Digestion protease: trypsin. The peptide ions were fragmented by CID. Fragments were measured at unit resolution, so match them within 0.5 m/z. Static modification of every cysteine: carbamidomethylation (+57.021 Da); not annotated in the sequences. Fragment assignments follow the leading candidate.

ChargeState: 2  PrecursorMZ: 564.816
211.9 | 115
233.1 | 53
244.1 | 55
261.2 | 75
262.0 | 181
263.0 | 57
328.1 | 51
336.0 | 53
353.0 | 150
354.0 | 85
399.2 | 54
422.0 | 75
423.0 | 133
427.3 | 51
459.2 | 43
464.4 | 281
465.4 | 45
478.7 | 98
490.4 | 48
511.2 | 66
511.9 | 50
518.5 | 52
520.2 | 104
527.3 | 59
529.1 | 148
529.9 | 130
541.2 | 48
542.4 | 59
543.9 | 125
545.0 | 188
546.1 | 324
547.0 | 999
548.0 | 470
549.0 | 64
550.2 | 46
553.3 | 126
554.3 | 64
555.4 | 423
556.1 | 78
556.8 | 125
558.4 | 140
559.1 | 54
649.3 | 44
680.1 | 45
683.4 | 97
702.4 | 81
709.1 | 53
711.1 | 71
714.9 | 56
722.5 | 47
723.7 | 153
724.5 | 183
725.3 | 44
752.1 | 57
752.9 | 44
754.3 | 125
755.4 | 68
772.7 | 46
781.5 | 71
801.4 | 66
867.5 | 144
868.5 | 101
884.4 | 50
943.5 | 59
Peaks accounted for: y4 (490.4), y6 (702.4), y7 (801.4), y9 (943.5), b4 (328.1), b5 (427.3), b8 (754.3), precursor-H2O^2+ (555.4), b8 M+1 (755.4)
Matches:
#1 NAAAVVLDDLK: likely, 70%